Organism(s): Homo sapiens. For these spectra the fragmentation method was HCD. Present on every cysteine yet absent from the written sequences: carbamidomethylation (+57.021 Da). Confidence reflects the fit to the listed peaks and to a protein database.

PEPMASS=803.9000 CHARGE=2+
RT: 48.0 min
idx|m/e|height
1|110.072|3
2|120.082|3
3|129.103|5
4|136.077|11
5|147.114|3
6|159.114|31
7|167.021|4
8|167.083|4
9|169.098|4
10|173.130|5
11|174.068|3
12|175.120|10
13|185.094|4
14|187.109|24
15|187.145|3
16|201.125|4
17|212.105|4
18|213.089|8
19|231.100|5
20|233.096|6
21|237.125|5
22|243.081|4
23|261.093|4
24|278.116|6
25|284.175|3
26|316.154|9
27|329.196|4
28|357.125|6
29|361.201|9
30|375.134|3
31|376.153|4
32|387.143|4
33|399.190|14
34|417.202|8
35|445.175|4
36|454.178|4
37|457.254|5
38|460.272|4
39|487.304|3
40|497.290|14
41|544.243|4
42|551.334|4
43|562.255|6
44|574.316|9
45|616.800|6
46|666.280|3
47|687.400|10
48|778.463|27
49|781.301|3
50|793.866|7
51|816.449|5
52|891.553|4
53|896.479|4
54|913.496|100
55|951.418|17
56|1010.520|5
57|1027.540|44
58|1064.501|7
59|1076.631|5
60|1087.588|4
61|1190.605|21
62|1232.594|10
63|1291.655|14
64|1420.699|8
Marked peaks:
  175.120 y1 +R
  361.201 y2 +W
  460.272 y3 +V
  574.316 y4 +N
  687.400 y5 +L
  816.449 y6 +E
  913.496 y7 +P
  457.254 y7(2+)
  1027.540 y8 +N
  1190.605 y9 +Y
  1291.655 y10 +T
  1420.699 y11 +E
  187.109 b2 +SV
  316.154 b3 +E
  417.202 b4 +T
  896.479 y7-NH3
  1010.520 y8-NH3
  169.098 b2-H2O
  399.190 b4-H2O
  562.255 b5-H2O
  159.114 a2
  212.105 internal NP
  213.089 internal ET-H2O
  231.100 internal ET
  278.116 internal YN
  136.077 imm. Y
Top candidate: SVETYNPELNVWR
ID confidence: 0.99
Calculated mass: 1605.7787 Da; Species: Homo sapiens; Neutral mass: 1605.785 Da